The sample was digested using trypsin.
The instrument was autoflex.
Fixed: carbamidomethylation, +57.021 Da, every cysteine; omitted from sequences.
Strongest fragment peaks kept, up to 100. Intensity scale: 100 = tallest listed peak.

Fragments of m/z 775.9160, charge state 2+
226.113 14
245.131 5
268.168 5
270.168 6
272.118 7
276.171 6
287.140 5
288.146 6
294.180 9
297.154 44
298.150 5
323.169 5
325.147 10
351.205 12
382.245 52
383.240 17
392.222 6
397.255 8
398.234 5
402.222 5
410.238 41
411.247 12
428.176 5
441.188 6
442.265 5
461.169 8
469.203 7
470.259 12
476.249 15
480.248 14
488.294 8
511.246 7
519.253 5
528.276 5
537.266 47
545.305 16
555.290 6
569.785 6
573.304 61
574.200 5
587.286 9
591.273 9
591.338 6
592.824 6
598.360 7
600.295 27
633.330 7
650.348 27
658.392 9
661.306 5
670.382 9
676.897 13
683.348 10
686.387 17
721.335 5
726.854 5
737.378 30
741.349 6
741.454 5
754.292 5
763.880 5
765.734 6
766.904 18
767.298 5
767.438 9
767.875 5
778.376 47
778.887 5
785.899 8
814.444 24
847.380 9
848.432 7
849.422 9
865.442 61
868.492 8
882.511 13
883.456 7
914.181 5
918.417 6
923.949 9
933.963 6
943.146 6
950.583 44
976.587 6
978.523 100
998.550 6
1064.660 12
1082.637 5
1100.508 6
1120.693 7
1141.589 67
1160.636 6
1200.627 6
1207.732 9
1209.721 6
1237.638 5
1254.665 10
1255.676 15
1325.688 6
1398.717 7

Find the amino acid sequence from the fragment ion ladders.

The precursor is at m/z 775.9160, its charge is 2+, and its neutral mass is 1549.817 Da.

For the y series, read from the C-terminus and start from water plus a proton (19.018):
y2 294.180: +275.162 = a gap (could be F + K, in either order)
y3 351.205: +57.025 = G
y4 480.248: +129.043 = E
y5 537.266: +57.018 = G
y6 650.348: +113.082 = L/I
y7 737.378: +87.030 = S
y8 865.442: +128.064 = Q
y9 978.523: +113.081 = L/I
y10 1141.589: +163.066 = Y
y11 1254.665: +113.076 = L/I
y12 1325.688: +71.023 = A
From the last y ion to the whole peptide (MH+): 225.14 = a gap (could be K + P, in either order)

b ions read from the N-terminal end; the starting point is a proton (1.007):
b ion 297.154: +296.147 = an open gap
b ion 410.238: +113.084 = L/I
b ion 573.304: +163.066 = Y
b ion 686.387: +113.083 = L/I
b ion 814.444: +128.057 = Q
b ion 1200.627: +386.183 = an open gap
How far from the last b ion to MH+ minus water? 332.19 = an open gap

Reading, N- to C-terminus: [225.14]ALYLQSLGEG[275.162] (unresolved stretches are given as masses). Mass does not tell L from I, so L stands for either.

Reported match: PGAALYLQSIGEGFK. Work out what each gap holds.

The gap of 225.14 is PGA, calculated 225.111.
The gap of 275.162 is FK, calculated 275.163.
Total: 1549.814 Da calculated, 1549.817 Da from the precursor.

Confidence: almost certain, 99%
Peak labels: 276.171 -> y2-H2O, 294.180 -> y2, 297.154 -> b4, 351.205 -> y3, 382.245 -> a5, 392.222 -> b5-H2O, 410.238 -> b5, 442.265 -> internal LQSI, 480.248 -> y4, 519.253 -> y5-H2O, 537.266 -> y5, 545.305 -> a6, 555.290 -> b6-H2O, 573.304 -> b6, 633.330 -> y6-NH3, 650.348 -> y6, 658.392 -> a7, 686.387 -> b7, 737.378 -> y7, 766.904 -> parent-H2O 2+, 814.444 -> b8, 865.442 -> y8, 883.456 -> b9-H2O, 978.523 -> y9, 1141.589 -> y10, 1200.627 -> b12, 1237.638 -> y11-NH3, 1254.665 -> y11, 1325.688 -> y12